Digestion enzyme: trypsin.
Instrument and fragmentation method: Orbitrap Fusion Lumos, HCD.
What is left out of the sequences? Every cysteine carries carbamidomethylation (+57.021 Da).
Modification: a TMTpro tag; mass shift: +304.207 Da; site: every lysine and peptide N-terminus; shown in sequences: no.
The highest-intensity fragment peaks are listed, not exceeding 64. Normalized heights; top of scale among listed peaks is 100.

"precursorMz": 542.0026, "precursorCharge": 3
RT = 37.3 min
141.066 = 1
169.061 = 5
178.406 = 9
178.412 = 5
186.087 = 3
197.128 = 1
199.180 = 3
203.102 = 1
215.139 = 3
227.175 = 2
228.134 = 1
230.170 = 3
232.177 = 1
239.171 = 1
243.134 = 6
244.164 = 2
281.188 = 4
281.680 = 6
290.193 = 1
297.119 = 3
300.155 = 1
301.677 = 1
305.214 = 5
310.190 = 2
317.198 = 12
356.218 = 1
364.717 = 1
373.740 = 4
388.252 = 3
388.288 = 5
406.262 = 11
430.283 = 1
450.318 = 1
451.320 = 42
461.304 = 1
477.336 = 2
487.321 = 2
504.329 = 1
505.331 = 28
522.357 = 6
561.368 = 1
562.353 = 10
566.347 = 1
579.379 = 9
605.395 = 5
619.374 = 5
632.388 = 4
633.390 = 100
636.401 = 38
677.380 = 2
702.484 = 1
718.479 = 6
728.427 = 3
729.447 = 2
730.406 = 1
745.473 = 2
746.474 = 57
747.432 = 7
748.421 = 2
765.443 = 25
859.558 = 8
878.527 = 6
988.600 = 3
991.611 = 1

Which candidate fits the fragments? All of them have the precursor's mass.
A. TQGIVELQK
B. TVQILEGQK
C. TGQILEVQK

B - TVQILEGQK. A count of matched b and y ions gives 4 for A, 13 for B and 4 for C.

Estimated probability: 99%
Interpreted peaks:
* 186.087 = int. GQ
* 199.180 = int. IL-28
* 215.139 = int. LE-28
* 227.175 = int. IL
* 228.134 = int. VQ
* 243.134 = int. LE
* 281.680 = y2-17(2+)
* 290.193 = y2(2+)
* 300.155 = int. LEG
* 305.214 = intact tag
* 310.190 = y3-17(2+)
* 356.218 = int. ILE
* 406.262 = b1
* 451.320 = y1
* 477.336 = a2
* 487.321 = b2-18
* 505.331 = b2
* 561.368 = y2-18
* 562.353 = y2-17
* 579.379 = y2
* 605.395 = a3
* 619.374 = y3-17
* 633.390 = b3
* 636.401 = y3
* 718.479 = a4
* 729.447 = b4-17
* 746.474 = b4
* 747.432 = y4-18
* 748.421 = y4-17
* 765.443 = y4
* 859.558 = b5
* 878.527 = y5
* 988.600 = b6
* 991.611 = y6